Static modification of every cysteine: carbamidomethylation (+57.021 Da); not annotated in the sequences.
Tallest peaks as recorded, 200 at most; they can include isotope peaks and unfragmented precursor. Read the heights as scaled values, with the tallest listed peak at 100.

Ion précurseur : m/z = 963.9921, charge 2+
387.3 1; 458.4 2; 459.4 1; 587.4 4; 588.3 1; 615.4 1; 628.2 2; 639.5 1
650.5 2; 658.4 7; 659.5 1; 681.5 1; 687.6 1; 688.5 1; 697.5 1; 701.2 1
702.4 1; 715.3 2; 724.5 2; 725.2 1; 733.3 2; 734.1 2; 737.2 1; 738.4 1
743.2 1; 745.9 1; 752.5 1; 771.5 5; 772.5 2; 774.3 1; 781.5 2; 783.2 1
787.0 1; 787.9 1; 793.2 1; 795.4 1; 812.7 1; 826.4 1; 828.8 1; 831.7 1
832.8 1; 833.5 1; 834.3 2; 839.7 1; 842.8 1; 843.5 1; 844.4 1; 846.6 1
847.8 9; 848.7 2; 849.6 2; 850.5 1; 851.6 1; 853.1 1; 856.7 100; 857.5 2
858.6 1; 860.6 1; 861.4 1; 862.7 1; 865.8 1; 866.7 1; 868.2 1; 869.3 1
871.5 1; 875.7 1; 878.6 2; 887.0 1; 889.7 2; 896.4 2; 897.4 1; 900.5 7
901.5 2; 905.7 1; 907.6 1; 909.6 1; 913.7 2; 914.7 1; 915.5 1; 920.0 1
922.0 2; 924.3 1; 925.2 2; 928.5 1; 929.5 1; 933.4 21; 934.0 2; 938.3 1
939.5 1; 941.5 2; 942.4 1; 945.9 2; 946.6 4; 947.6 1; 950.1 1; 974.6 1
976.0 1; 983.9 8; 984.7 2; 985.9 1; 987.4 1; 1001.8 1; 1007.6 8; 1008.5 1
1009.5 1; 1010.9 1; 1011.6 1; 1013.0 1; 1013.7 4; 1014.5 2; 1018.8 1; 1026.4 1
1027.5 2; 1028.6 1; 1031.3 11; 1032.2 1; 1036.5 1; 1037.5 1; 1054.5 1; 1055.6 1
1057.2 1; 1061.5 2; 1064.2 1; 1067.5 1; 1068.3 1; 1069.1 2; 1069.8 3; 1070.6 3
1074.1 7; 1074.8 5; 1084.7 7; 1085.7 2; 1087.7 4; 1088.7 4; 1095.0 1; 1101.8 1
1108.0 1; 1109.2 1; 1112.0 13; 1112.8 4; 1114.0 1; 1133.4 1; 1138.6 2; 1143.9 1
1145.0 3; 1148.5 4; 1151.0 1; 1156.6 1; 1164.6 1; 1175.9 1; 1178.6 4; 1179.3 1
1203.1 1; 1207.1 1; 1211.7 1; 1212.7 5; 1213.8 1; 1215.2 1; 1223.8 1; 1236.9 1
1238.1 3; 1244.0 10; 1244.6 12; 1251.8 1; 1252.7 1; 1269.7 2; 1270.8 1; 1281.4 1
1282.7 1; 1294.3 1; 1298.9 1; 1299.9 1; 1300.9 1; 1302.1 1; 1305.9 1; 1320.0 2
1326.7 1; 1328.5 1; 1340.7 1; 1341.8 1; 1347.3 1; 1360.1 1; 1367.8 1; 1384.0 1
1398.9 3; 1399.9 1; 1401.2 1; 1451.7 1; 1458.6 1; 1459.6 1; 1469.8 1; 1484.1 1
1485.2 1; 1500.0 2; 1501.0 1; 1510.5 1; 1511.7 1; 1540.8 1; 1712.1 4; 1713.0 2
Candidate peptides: {"SQPDTGEQALEIAEALVR": "99%"}
Chemical formula: C81H135N23O31 | Theoretical neutral mass: 1925.9694 Da | Precursor mass error: +0.1 ppm | Cleavages seen: 10 of 17 | Measured neutral mass: 1925.970 Da | Peptide ends: one end was not made by the enzyme | Stretches of unproven order: S1-Q2, P3-D4, G6-E7, E14-R18
Fragment annotation:
587.4	y_5+
588.3	y_5+ isotope
658.4	y_6+
659.5	y_6+ isotope
771.5	y_7+
772.5	y_7+ isotope
847.8	y_16-H2O++
856.7	y_16++
900.5	y_8+
901.5	y_8+ isotope
1013.7	y_9+
1014.5	y_9+ isotope
1084.7	y_10+
1085.7	y_10+ isotope
1212.7	y_11+
1213.8	y_11+ isotope
1398.9	y_13+
1399.9	y_13+ isotope
1500.0	y_14+
1501.0	y_14+ isotope
1712.1	y_16+
1713.0	y_16+ isotope

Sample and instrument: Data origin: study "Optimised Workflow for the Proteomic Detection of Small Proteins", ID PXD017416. Material from Bacillus subtilis subsp. subtilis str. 168 was analysed. Conditions of this sample: strain: 168 trp+; material: cells (intracellular proteins); extract: Arg-C digest; method: LTQ Orbitrap Elite, CID. Fragment ions were generated by CID. Fragment tolerance: 0.5 m/z.